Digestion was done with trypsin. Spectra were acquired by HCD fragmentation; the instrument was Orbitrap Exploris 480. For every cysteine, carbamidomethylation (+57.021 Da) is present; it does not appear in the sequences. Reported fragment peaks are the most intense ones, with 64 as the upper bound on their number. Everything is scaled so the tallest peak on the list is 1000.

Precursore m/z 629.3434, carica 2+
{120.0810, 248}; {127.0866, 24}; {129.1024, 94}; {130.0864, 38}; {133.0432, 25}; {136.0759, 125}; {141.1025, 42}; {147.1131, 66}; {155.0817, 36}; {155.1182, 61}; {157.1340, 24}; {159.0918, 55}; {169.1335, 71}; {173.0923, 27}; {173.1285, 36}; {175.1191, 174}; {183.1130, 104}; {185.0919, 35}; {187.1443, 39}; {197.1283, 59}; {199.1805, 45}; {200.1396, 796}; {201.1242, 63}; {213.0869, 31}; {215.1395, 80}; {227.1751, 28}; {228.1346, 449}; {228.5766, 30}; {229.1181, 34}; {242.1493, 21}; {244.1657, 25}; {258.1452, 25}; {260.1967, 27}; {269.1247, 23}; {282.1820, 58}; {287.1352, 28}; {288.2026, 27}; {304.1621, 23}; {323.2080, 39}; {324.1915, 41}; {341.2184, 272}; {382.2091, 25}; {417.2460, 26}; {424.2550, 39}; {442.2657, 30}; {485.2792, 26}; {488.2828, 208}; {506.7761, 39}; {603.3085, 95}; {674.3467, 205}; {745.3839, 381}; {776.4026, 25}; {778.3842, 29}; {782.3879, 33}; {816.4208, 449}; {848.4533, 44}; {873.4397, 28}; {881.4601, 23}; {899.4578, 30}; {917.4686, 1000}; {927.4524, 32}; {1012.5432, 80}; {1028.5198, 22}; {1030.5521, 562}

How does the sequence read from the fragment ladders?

Precursor neutral mass is 1256.672 Da (m/z 629.3434, charge state 2+).

y ladder from the C-terminus, baseline water + proton = 19.018:
y1 175.1191: +156.1013 = R
y2 304.1621: +129.0430 = E
y3 417.2460: +113.0839 = L/I
y4 488.2828: +71.0368 = A
y5 603.3085: +115.0257 = D
y6 674.3467: +71.0382 = A
y7 745.3839: +71.0372 = A
y8 816.4208: +71.0369 = A
y9 917.4686: +101.0478 = T
y10 1030.5521: +113.0835 = L/I
Difference between MH+ and the last y ion: 227.13 = possibly A + R, or L/I + N, or Q + V

Starting from a proton (1.007), the b series reads from the N-terminus:
b2 228.1346: +227.1273 = possibly A + R, or L/I + N, or Q + V
b3 341.2184: +113.0838 = L/I
b4 442.2657: +101.0473 = T

These steps get as far as [227.1273]LTAAADALER, leaving the gaps open. Mass does not tell L from I, so L stands for either.

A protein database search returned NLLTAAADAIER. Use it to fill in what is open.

227.1273: NL, 227.127 by calculation
Total: 1256.672 Da calculated, 1256.672 Da from the precursor.

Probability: 0.99
Interpreted peaks: {"175.1191": "y1", "304.1621": "y2", "417.2460": "y3", "488.2828": "y4", "603.3085": "y5", "674.3467": "y6", "745.3839": "y7", "816.4208": "y8", "917.4686": "y9", "1030.5521": "y10", "228.1346": "b2", "341.2184": "b3", "442.2657": "b4", "287.1352": "y2-NH3", "899.4578": "y9-H2O", "1012.5432": "y10-H2O", "506.7761": "y10-H2O++", "323.2080": "b3-H2O", "324.1915": "b3-NH3", "424.2550": "b4-H2O", "200.1396": "a2", "155.0817": "internal-TA-H2O", "173.0923": "internal-TA", "187.1443": "internal-LT-CO", "197.1283": "internal-LT-H2O", "199.1805": "internal-LL-CO", "215.1395": "internal-LT", "227.1751": "internal-LL"}